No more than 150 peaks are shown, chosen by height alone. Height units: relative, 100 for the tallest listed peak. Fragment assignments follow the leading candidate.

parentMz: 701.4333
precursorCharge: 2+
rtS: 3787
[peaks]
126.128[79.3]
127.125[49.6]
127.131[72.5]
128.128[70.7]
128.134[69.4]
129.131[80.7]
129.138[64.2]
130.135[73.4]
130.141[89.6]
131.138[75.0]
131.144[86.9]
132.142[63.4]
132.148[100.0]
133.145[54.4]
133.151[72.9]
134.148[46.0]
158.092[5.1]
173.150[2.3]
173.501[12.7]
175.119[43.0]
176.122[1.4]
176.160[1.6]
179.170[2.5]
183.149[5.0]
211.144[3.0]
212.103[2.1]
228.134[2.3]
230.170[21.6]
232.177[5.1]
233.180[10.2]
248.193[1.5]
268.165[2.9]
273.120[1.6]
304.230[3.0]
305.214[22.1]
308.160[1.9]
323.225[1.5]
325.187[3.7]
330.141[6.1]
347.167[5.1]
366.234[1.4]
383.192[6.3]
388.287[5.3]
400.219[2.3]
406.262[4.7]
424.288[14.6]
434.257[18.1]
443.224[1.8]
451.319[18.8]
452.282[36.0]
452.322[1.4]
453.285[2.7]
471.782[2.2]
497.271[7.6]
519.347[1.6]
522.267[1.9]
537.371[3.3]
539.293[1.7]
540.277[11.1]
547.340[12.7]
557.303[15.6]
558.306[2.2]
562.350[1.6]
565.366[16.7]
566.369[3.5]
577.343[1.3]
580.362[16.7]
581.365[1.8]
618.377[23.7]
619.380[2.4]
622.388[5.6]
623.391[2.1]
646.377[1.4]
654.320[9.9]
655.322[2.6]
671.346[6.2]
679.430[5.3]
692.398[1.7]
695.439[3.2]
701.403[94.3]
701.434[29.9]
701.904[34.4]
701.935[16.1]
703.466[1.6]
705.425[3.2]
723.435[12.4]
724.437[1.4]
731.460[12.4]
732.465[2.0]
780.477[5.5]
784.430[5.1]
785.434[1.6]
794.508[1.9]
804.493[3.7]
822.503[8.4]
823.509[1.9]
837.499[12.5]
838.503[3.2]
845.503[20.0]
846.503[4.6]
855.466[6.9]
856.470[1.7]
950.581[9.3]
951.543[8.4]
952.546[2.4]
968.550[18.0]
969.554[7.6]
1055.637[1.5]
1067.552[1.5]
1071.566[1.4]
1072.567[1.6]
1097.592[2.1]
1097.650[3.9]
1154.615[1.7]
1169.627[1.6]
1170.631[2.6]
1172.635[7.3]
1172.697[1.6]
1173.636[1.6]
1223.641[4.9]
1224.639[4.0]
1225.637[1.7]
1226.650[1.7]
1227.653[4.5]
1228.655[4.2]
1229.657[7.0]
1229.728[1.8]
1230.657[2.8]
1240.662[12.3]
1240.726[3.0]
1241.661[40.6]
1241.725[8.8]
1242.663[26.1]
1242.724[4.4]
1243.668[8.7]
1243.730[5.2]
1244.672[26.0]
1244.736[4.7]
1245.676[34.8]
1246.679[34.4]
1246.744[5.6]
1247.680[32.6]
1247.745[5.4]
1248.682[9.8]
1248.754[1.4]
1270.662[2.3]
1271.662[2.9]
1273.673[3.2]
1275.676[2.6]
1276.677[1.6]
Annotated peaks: y1 +K[+304.2071] (451.319), y2 +E (580.362), y3 +V (679.430), y4 +T (780.477), y5 +G (837.499), y6 +L (950.581), b1 +[+304.2071]-F (452.282), b2 +L (565.366), b3 +G (622.388), b4 +T (723.435), b5 +V (822.503), b6 +E (951.543), y2-H2O (562.350), b4-H2O (705.425), b5-H2O (804.493), a1 (424.288), a2 (537.371), a4 (695.439), a5 (794.508), prec 2+ (701.434), intact tag (305.214), reporter (126.128), reporter (127.125), reporter (127.131), reporter (128.128), reporter (128.134), reporter (129.131), reporter (129.138), reporter (130.135), reporter (130.141), reporter (131.138), reporter (131.144), reporter (132.142), reporter (132.148), reporter (133.145), reporter (133.151), reporter (134.148), y1 M+1 (452.322), b1 M+1 (453.285), b2 M+1 (566.369), y2 M+1 (581.365), b3 M+1 (623.391), prec 2+ M+1 (701.935), b4 M+1 (724.437), b5 M+1 (823.509), y5 M+1 (838.503), b6 M+1 (952.546)
Sequence: [+304.2071]-FLGTVEK[+304.2071] 0.99
Mass error: -0.3 ppm; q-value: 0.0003

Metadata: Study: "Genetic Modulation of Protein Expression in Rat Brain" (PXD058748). Sample organism: Rattus norvegicus. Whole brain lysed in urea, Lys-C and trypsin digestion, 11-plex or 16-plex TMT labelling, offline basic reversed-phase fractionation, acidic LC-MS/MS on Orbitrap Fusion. Sample details: material: whole brain. Digestion protease: trypsin. How were the spectra acquired? On Orbitrap Fusion, using HCD.